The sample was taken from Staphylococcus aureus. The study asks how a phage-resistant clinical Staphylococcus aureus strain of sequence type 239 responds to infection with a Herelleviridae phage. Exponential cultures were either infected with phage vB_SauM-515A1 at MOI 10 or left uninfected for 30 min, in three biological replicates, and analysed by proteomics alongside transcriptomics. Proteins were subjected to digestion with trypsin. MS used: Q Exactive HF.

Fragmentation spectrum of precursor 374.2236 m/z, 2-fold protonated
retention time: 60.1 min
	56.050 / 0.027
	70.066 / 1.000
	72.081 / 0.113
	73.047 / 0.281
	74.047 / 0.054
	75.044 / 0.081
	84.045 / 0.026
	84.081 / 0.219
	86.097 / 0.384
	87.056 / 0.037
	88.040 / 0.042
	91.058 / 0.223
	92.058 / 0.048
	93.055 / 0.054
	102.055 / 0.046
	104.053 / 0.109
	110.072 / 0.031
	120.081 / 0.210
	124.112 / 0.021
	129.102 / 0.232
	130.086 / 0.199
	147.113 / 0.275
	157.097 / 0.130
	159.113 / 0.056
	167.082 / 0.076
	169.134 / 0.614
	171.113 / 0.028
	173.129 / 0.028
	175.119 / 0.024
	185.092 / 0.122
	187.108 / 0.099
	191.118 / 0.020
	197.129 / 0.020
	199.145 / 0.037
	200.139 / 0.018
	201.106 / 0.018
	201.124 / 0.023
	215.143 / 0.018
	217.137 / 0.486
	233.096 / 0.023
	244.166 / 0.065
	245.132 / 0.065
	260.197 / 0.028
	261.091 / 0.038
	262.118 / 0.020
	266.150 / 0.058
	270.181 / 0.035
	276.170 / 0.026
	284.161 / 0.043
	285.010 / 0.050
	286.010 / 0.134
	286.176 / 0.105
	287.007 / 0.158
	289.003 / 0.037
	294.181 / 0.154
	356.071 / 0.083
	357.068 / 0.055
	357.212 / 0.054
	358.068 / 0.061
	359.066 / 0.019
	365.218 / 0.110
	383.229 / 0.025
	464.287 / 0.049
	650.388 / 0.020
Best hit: PSVVAFK
Conf.: 0.99
Alternatives: none found
Formula: C36H58N8O9
Calculated monoisotopic mass: 746.4327 Da
Intensity explained: 46%
Bond coverage: 6 of 6
From protein: Chaperone protein DnaK (dnaK, P45554)
Residues: 37-43
Measured neutral mass: 746.433 Da
Specificity: one end was not made by the enzyme
Order not shown by the fragments: none
Interpreted peaks: 147.113 [y1] | 294.181 [y2] | 365.218 [y3] | 464.287 [y4] | 650.388 [y6] | 185.092 [b2] | 284.161 [b3] | 383.229 [b4] | 129.102 [y1-18] | 130.086 [y1-17] | 276.170 [y2-18] | 167.082 [b2-18] | 266.150 [b3-18] | 157.097 [a2] | 270.181 [VVA internal] | 286.176 [SVV internal] | 357.212 [SVVA internal] | 70.066 [imm. P] | 72.081 [imm. V] | 84.081 [imm. K-17] | 120.081 [imm. F]